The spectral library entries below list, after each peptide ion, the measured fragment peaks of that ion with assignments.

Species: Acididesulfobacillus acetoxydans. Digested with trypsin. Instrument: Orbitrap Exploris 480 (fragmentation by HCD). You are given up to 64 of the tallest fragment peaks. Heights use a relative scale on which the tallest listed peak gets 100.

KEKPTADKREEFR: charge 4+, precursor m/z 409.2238
102.056 ... 12 imm. E, 120.081 ... 12 imm. F,
129.103 ... 93, 130.087 ... 22,
136.076 ... 52, 145.342 ... 11,
147.114 ... 70, 175.120 ... 33 y1,
186.089 ... 43, 189.056 ... 10,
193.098 ... 14, 196.145 ... 91,
197.130 ... 37, 224.141 ... 48,
240.137 ... 26 b2-H2O, 271.149 ... 12,
295.177 ... 71, 295.214 ... 11,
322.189 ... 16 y2, 347.998 ... 11,
351.713 ... 15, 373.718 ... 23,
377.198 ... 14 b7-NH3²⁺, 391.711 ... 14,
400.224 ... 15, 400.465 ... 29,
400.716 ... 62, 404.966 ... 86 prec-NH3⁴⁺,
405.217 ... 87 prec-NH3⁴⁺ M+1, 432.739 ... 100 y6²⁺,
490.261 ... 13 y7²⁺, 525.775 ... 24 y8²⁺,
526.265 ... 22, 533.313 ... 18,
574.344 ... 18, 575.344 ... 27,
576.300 ... 20 y9²⁺, 591.316 ... 24,
624.830 ... 56 y10²⁺, 625.324 ... 51,
631.389 ... 18, 632.381 ... 55,
1520.360 ... 13
Confidence: very strong, 99%

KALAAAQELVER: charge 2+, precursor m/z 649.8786
101.072 ... 7 imm. Q, 101.109 ... 6 a1,
102.056 ... 9 imm. E, 110.073 ... 10,
129.103 ... 100, 130.088 ... 5,
136.077 ... 10, 147.114 ... 13,
155.120 ... 8, 157.098 ... 15,
159.079 ... 9, 159.093 ... 5,
175.121 ... 16 y1, 185.130 ... 5,
187.146 ... 6, 200.142 ... 11 b2,
215.142 ... 8, 258.149 ... 9,
288.122 ... 20, 295.217 ... 5 b3-H2O,
300.160 ... 5, 330.171 ... 7,
384.267 ... 8 b4, 401.209 ... 7,
455.305 ... 8 b5, 500.323 ... 10,
516.322 ... 7 y4, 532.289 ... 49,
547.293 ... 5, 564.257 ... 6,
570.376 ... 13, 580.807 ... 6,
589.802 ... 20, 614.366 ... 6,
637.674 ... 6, 640.873 ... 12 prec-H2O²⁺,
641.358 ... 14 prec-NH3²⁺, 643.345 ... 21,
643.675 ... 43, 644.007 ... 32,
646.340 ... 14, 691.391 ... 5,
696.869 ... 44, 745.348 ... 8,
753.411 ... 23, 773.428 ... 11 y6,
776.432 ... 9, 817.940 ... 7,
824.439 ... 8, 844.459 ... 31 y7,
845.474 ... 12, 846.448 ... 12,
896.977 ... 8, 915.493 ... 39 y8,
928.537 ... 5, 986.533 ... 40 y9,
1053.596 ... 10, 1063.568 ... 37,
1099.619 ... 38 y10, 1124.651 ... 7 b11,
1152.648 ... 6 y11-H2O, 1170.647 ... 31 y11,
1178.589 ... 16, 1291.698 ... 6
Confidence: very strong, 99%